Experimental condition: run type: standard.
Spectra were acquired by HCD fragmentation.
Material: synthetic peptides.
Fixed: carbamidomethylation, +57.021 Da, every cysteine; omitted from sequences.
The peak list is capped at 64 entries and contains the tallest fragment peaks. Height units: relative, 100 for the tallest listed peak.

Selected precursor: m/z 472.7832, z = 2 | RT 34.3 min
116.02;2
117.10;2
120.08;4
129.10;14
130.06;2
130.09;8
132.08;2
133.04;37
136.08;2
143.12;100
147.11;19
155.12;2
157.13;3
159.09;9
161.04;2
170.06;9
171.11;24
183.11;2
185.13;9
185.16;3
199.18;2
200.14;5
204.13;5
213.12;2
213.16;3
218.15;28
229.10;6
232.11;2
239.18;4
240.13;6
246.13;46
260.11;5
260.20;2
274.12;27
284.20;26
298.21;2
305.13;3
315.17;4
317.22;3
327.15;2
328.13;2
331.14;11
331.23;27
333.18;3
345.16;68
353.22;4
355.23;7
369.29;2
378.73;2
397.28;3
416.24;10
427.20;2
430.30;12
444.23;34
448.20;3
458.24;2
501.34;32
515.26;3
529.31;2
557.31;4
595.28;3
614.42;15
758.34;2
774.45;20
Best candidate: AVCIAVIAK
Probability correct: 99%
Modified residues: only the fixed ones | Calculated mass: 943.5525 Da | Error: -0.7 ppm | Share of listed intensity explained: 83% | Order not shown by the fragments: A1-V2
Annotation:
129.10,y1-18
130.09,y1-17
133.04,imm C(cam)
143.12,a2
147.11,y1
157.13,int. IA-28
171.11,b2
185.13,int. IA
185.16,int. VI-28
200.14,y2-18
213.16,int. VI
218.15,y2
232.11,int. VC-28
246.13,int. CI-28
260.11,int. VC
274.12,int. CI
284.20,int. IAV
331.14,b3
331.23,y3
345.16,int. CIA
355.23,int. AVIA
397.28,int. IAVI
430.30,y4
444.23,b4
501.34,y5
515.26,b5
614.42,y6
774.45,y7